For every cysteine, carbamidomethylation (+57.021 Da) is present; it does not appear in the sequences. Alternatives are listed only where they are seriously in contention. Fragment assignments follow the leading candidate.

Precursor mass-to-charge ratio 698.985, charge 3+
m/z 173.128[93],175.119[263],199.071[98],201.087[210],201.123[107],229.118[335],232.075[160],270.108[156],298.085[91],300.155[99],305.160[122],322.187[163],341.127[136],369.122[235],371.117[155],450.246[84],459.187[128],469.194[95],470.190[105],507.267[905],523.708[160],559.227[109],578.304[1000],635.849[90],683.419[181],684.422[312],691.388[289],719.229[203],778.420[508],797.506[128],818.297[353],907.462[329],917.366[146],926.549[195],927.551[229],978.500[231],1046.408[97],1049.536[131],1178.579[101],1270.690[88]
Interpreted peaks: 173.128 -> int SL-CO, 175.119 -> y1, 201.087 -> int EA, 201.123 -> int SL, 229.118 -> int VE, 232.075 -> b2, 300.155 -> int VEA, 305.160 -> y2-NH3, 322.187 -> y2, 450.246 -> y3, 507.267 -> y4, 578.304 -> y5, 691.388 -> y6, 719.229 -> b6, 778.420 -> y7, 818.297 -> b7, 907.462 -> y8, 917.366 -> b8, 978.500 -> y9, 1046.408 -> b9, 1049.536 -> y10, 1178.579 -> y11
Suggested sequence: ACEDQDVVEAAESLAGQFR - 99%
Modifications: only the fixed ones | Formula: C86H135N25O34S | Theoretical neutral mass: 2093.9324 Da | Matched intensity: 69% | Bond coverage: 14 of 18 | Species: Aliivibrio salmonicida | Residues whose order the peaks leave open: A1-C2, E3-D6

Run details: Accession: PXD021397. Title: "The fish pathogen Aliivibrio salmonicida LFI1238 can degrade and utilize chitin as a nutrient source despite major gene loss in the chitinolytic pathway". Species of origin: Aliivibrio salmonicida LFI1238. Sample details: strain: LFI1238; medium: minimal medium with 1% beta-chitin as sole carbon source; time: mid-exponential phase. Enzyme: trypsin. Measured on Q Exactive (HCD).